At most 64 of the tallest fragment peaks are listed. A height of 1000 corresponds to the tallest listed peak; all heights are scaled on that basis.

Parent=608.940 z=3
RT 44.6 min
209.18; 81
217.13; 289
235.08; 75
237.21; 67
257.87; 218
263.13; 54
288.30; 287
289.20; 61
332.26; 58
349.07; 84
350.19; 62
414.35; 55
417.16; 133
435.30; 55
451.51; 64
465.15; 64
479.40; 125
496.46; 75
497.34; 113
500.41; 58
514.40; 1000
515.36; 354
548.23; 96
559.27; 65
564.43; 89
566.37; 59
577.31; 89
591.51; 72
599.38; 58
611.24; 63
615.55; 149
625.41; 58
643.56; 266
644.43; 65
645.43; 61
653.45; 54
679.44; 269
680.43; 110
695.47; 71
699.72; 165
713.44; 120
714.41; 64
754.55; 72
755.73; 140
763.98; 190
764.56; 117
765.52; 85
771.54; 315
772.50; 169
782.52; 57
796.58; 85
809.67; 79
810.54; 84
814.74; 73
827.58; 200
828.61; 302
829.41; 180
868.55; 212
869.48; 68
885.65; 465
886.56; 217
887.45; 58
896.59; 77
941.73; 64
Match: TDFDSM(ox)NLNQEPEIR (99%)
Theoretical neutral mass: 1823.7996 Da
Intensity explained: 56%
Backbone bonds with an ion: 11 of 14
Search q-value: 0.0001
Peak annotations: 514.40 y4, 885.65 y7, 515.36 y4 13C, 771.54 y6, 217.13 b2, 288.30 y2, 643.56 y5, 257.87 y4 2+, 886.56 y7 13C, 827.58 b7, 772.50 y6 13C, 417.16 y3, 479.40 b4, 713.44 b6, 497.34 y4-NH3, 548.23 y9-H2O 2+ or b5-H2O, 496.46 y4-H2O, 754.55 y6-NH3, 695.47 b6-H2O, 644.43 y5 13C, 714.41 b6 13C, 566.37 b5, 625.41 y5-H2O, 414.35 b7 2+

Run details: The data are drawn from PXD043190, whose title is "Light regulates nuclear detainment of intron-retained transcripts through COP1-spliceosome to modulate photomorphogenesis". The sample comes from Arabidopsis thaliana. Sample conditions: genotype: DCS4 overexpression (Flag tag); treatment: immunoprecipitation bait DCS4 (Flag tag). The proteins were cleaved with trypsin. Instrument and fragmentation method: Orbitrap Fusion, HCD. Expect fragment mass errors of up to 0.5 m/z.